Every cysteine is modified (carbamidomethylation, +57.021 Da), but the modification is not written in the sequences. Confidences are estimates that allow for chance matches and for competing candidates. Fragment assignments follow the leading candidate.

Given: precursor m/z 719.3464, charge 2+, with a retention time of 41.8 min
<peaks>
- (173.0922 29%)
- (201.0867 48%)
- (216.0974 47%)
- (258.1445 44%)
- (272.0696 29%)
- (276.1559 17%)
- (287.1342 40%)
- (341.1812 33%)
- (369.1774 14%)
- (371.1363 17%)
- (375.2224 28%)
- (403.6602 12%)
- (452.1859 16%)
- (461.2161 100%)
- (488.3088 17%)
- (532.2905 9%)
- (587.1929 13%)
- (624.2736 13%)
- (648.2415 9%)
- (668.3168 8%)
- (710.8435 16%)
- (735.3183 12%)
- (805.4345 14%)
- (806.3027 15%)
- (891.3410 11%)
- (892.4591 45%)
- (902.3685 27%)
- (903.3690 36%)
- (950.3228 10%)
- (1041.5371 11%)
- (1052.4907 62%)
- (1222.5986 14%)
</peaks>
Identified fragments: 1052.49 is y(9) | 216.10 is b(2) | 892.46 is y(8) | 258.14 is y(2)-H2O | 287.13 is b(3) | 375.22 is y(3) | 276.16 is y(2) | 488.31 is y(4) | 369.18 is b(4)-NH3 | 805.43 is y(7) | 1222.60 is y(11)
Assignment: QSAVCSSETLVEK (99%)
Modified residues: only the fixed ones; Formula: C58H100N16O24S; Calculated monoisotopic mass: 1436.6817 Da; Cleavages seen: 8 of 12

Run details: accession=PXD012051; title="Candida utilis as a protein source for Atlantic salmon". Organism: Salmo salar. Conditions of this sample: material: blood plasma. Enzyme used for proteolysis: trypsin. Recorded on Q Exactive.